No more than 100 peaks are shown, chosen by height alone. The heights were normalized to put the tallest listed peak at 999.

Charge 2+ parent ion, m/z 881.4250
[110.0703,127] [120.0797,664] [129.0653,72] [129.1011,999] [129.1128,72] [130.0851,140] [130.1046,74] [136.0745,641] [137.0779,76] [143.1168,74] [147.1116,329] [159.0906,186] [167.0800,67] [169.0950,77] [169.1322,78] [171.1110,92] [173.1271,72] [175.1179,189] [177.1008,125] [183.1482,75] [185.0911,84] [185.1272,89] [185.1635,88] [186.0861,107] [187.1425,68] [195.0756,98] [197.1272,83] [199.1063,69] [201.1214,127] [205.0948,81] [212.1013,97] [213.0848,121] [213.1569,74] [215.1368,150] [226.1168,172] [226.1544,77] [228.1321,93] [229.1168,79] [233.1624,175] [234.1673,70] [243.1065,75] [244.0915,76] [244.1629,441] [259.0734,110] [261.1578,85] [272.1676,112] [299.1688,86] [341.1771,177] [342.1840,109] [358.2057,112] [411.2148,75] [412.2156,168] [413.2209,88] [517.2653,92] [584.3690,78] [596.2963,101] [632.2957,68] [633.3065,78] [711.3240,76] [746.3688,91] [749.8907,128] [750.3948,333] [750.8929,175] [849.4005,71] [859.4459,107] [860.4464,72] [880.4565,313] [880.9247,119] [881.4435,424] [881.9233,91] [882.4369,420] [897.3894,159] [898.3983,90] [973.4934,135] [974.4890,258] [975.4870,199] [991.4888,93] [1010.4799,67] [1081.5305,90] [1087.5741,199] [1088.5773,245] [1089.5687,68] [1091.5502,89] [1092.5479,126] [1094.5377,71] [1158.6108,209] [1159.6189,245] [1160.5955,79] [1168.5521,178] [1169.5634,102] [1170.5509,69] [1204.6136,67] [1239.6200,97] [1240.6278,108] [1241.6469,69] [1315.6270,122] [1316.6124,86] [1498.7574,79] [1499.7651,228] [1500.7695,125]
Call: GFGGQFSAIWDANYTK - strong
Mods: none
Formula: C82H112N20O24
Mass error: +11.1 ppm
Bond coverage: 10 of 15
Measured neutral mass: 1760.835 Da
Order taken from the database: G1-F2, G3-Q5, A12-N13, Y14-T15
Interpreted peaks:
129.1011: y1-H2O+
120.0797: immonium F
136.0745: immonium Y
147.1116: y1+
159.0906: immonium W
1168.5521: y10+
897.3894: y7+
130.0851: y1-NH3+
177.1008: a2+
1315.6270: y11+
1169.5634: y10+ iso1
596.2963: y5+
898.3983: y7+ iso1
1081.5305: y9+
205.0948: b2+
137.0779: immonium Y iso1
711.3240: y6+
411.2148: y3+
243.1065: int GGQ
130.1046: y1-H2O+ iso1
1010.4799: y8+

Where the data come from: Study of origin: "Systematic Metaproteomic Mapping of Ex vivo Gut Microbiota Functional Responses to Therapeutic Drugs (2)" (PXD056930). Experimental condition: organism: human gut metagenome; material: feces (ex vivo cultured gut microbiota). Protein digestion was performed with trypsin. Note that the data were acquired on Orbitrap Exploris 480 with HCD fragmentation.